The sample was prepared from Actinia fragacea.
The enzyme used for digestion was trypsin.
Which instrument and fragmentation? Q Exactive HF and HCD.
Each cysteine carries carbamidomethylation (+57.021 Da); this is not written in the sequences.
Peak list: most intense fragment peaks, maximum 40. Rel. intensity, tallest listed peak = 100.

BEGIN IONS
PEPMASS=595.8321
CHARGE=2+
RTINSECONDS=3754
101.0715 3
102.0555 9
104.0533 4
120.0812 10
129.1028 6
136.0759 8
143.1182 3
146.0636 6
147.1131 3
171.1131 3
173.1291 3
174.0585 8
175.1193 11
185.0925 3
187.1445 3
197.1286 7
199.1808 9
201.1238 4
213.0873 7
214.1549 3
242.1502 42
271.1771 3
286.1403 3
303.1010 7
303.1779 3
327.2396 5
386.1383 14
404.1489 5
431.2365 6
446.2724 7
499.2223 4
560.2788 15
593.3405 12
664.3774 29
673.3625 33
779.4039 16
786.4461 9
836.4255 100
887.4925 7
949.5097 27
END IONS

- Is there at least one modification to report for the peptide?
  None.

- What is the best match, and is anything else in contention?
  AGLIGDAFSLAR [99%]

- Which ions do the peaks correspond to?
  175.1193,y1
446.2724,y4
593.3405,y5
664.3774,y6
779.4039,y7
836.4255,y8
949.5097,y9
242.1502,b3
101.0715,a2
214.1549,a3
143.1182,int(GL-CO)
171.1131,int(GL)
173.1291,int(SL-CO)
201.1238,int(SL)
286.1403,int(IGD)
120.0812,immonium F